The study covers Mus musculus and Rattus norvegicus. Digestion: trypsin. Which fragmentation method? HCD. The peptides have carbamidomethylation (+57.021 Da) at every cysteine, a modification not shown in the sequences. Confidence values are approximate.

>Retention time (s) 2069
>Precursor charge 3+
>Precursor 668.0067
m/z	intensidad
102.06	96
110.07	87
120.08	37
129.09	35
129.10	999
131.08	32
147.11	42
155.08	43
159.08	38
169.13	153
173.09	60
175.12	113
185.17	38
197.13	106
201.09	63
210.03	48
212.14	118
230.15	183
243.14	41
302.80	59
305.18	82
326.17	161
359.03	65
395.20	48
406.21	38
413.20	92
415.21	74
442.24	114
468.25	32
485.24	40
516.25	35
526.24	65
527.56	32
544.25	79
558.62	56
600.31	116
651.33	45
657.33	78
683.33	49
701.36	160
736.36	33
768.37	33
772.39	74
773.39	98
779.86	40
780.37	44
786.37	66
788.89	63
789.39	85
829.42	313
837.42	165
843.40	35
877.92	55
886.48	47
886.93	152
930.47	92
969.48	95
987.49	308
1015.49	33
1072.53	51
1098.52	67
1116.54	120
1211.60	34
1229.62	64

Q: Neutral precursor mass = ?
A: It is 2000.998 Da, since (m/z − 1.00728) × 3 gives that value.

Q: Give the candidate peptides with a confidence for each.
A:
1. TKPVESMLEGTGATSAHGTK (prob. 99%)

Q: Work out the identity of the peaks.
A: 102.06 immonium E | 110.07 immonium H | 129.10 y1-H2O | 131.08 internal GT-CO | 147.11 y1 | 155.08 internal AT-H2O | 159.08 internal GT | 169.13 internal PV-CO | 173.09 internal AT | 197.13 internal PV | 212.14 b2-H2O | 230.15 b2 | 243.14 internal LE | 305.18 y3 | 326.17 internal PVE | 406.21 y9-H2O^2 | 413.20 internal PVES | 415.21 y9^2 | 442.24 y4 | 485.24 y11-H2O^2 | 544.25 internal PVESM | 600.31 y6 | 651.33 b13^2 | 657.33 internal PVESML | 701.36 y7 | 736.36 b15-H2O^2 | 772.39 y8 | 773.39 b7 | 779.86 y16-H2O^2 | 780.37 y16-NH3^2 | 829.42 y9 | 877.92 b18^2 | 886.48 b8 | 886.93 y18^2 | 930.47 y10 | 969.48 y11-H2O | 987.49 y11 | 1015.49 b9 | 1072.53 b10 | 1098.52 y12-H2O | 1116.54 y12 | 1211.60 y13-H2O | 1229.62 y13

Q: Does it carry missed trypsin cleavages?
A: The peptide contains none.

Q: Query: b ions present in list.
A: b2, b7, b8, b9, b10, b13 and b18.